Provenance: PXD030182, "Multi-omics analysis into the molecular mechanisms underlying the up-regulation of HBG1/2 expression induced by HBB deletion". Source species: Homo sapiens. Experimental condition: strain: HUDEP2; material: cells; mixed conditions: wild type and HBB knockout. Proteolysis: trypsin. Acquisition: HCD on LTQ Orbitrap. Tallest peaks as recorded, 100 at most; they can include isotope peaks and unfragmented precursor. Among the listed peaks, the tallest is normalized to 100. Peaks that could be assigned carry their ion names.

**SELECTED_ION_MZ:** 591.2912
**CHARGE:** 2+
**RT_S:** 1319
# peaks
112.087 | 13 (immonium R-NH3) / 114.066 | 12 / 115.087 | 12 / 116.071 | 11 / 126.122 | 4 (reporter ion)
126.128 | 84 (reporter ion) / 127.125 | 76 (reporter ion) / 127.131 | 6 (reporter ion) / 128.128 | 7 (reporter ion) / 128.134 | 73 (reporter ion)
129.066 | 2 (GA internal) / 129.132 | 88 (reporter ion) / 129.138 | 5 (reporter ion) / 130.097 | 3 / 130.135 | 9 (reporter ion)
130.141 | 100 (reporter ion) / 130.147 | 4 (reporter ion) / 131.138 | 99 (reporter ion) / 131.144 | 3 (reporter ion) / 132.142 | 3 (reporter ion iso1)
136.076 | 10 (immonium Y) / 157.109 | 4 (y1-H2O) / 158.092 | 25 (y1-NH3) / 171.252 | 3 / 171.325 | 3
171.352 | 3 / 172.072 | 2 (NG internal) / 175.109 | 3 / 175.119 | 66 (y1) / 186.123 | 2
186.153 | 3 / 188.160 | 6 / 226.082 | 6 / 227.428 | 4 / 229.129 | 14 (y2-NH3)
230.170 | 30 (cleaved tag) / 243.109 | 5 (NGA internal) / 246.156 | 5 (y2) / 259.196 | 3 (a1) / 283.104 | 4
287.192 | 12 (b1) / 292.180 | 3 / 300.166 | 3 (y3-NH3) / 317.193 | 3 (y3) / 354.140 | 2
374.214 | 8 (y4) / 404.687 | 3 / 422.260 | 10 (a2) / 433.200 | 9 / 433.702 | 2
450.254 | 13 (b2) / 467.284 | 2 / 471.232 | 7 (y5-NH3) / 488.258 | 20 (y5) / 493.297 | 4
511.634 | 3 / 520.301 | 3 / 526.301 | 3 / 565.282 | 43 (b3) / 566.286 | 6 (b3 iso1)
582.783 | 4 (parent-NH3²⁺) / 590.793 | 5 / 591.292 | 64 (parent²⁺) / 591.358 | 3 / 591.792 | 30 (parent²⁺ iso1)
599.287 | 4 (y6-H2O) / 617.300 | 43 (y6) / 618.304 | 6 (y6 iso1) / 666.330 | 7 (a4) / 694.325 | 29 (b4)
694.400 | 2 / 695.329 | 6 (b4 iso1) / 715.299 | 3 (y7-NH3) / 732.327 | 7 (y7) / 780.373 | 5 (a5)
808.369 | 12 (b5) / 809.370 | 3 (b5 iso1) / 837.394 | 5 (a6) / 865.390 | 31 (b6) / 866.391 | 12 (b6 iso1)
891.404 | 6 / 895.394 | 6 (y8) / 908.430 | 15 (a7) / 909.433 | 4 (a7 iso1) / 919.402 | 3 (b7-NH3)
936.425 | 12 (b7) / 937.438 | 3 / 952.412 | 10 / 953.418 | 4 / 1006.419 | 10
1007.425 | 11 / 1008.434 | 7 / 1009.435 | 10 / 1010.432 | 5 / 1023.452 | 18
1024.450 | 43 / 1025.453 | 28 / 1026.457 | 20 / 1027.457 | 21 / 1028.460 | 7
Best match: (+229.16)-GYDENGAAR
Est. probability: 99%
Not ruled out: nothing close
PTMs: a TMT 6/10/11-plex tag on the N-terminus | Elemental formula: C46[13C]4H77N14[15N]O18 | Precursor error: +0.2 ppm | Matched intensity: 78% | Bond coverage: 8 of 8 | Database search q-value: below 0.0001 | Protein: Membrane-bound glycerophospholipid O-acyltransferase 2 (MBOAT2, Q6ZWT7) | Protein positions: 308-316 | Taxon: Homo sapiens